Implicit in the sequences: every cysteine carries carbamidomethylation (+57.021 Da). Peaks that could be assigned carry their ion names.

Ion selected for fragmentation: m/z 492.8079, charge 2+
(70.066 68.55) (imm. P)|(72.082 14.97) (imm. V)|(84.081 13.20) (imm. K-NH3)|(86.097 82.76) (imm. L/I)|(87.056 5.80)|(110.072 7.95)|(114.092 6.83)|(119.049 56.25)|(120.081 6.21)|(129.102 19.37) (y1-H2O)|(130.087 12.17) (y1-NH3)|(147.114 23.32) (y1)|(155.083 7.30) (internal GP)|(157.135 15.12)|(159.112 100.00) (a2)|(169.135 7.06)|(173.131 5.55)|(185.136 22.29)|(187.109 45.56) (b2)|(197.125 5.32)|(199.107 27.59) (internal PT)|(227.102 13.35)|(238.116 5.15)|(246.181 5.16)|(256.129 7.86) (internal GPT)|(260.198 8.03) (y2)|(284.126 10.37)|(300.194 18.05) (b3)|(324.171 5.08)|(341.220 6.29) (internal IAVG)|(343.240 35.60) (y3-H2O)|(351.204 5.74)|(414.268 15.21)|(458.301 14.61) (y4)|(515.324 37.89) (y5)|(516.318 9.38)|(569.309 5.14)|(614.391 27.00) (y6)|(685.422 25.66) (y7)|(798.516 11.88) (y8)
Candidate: SVIAVGPTLK
How sure: 99%
Also possible: none
Modified residues: none | Chemical formula: C45H81N11O13 | Precursor mass error: -0.3 ppm | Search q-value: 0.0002 | From protein: DNA-directed RNA polymerase subunit beta' (rpoC, Q97NQ8) | Location: 343-352 | Species: Streptococcus pneumoniae | Residues the ladder does not order: S1-V2, P7-T8

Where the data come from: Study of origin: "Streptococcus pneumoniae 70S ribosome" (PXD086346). Sample species: Streptococcus pneumoniae TIGR4. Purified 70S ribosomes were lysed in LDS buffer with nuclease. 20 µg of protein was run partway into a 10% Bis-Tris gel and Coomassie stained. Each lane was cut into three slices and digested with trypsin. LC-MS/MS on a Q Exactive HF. Conditions of this sample: strain: TIGR4; material: purified 70S ribosome; genotype: wild type; extract: in-gel trypsin digest, three gel slices. The digest was prepared with trypsin. Source instrument: Q Exactive HF.